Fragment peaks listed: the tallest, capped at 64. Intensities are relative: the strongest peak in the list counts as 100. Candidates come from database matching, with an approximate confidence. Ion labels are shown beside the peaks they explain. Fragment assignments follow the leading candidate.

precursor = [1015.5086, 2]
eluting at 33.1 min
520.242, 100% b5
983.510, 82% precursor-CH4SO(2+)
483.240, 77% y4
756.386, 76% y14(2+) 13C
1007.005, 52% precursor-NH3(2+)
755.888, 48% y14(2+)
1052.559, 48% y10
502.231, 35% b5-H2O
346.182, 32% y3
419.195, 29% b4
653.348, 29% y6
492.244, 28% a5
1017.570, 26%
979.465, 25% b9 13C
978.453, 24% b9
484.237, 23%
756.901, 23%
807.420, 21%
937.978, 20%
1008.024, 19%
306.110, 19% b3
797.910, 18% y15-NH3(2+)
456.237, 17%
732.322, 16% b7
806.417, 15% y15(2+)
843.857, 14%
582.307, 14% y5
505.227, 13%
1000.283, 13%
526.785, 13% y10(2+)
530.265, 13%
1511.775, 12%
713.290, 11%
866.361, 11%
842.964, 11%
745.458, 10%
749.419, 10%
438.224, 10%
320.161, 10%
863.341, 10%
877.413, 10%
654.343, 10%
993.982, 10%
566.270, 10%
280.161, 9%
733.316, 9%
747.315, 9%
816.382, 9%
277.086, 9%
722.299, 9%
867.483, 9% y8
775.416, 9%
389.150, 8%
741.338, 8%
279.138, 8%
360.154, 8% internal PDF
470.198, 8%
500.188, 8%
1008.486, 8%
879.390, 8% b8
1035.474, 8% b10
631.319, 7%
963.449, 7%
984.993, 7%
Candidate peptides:
* ASM(+15.99)ITPDFVGQTIAVHNGR - 99%
Formula: C87H140N26O28S
Precursor mass error: -1.2 ppm
Matched intensity: 63%
Backbone bonds with an ion: 12 of 18
Observed mass: 2029.003 Da
Order not fixed by the main ion series: A1-M3, P6-D7, T12-I13, N17-R19

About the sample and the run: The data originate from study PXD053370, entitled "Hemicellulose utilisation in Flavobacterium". The sample analysed here came from Flavobacterium sp. F52. Recorded for this sample: material: whole cells; medium: minimal A medium with glucose. Digestion was done with trypsin. Instrument used: Orbitrap Fusion.